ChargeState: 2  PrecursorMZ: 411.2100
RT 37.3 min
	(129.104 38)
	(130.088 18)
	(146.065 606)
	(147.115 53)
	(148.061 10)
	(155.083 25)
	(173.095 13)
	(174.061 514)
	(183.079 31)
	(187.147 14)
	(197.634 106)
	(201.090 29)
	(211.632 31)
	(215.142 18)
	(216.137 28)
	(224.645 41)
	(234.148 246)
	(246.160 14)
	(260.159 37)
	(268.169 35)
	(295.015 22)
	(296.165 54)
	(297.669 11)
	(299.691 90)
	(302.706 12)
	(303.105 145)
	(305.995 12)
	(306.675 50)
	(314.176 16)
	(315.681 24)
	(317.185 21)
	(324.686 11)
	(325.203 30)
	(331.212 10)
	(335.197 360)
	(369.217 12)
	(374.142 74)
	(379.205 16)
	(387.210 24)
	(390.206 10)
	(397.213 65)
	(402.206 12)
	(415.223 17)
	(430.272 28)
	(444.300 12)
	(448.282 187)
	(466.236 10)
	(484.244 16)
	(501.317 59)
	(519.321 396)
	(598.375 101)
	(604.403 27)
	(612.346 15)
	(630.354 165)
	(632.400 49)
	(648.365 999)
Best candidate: [+42.0106]-MEALTSK
Assignment confidence: 0.99
Could also be: none
Elemental formula: C34H60N8O13S | Theoretical neutral mass: 820.4001 Da | Matched intensity: 82% | Bonds covered: 6 of 6 | Source protein: Prolyl 4-hydroxylase subunit alpha-2 (P4HA2, O15460) | Location: 65-71 | Species: Homo sapiens
Fragment annotation:
147.115  y1
234.148  y2
335.197  y3
448.282  y4
224.645  y4²⁺
519.321  y5
648.365  y6
324.686  y6²⁺
174.061  b1
303.105  b2
374.142  b3
129.104  y1-H2O
130.088  y1-NH3
216.137  y2-H2O
317.185  y3-H2O
430.272  y4-H2O
630.354  y6-H2O
315.681  y6-H2O²⁺
146.065  a1
402.206  p-H2O²⁺
173.095  internal EA-CO
183.079  internal EA-H2O
187.147  internal LT-CO
201.090  internal EA
215.142  internal LT
296.165  internal EAL-H2O
314.176  internal EAL
415.223  internal EALT

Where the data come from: The biological source of the sample is Homo sapiens. The sample was digested using trypsin. The spectra were recorded with HCD fragmentation.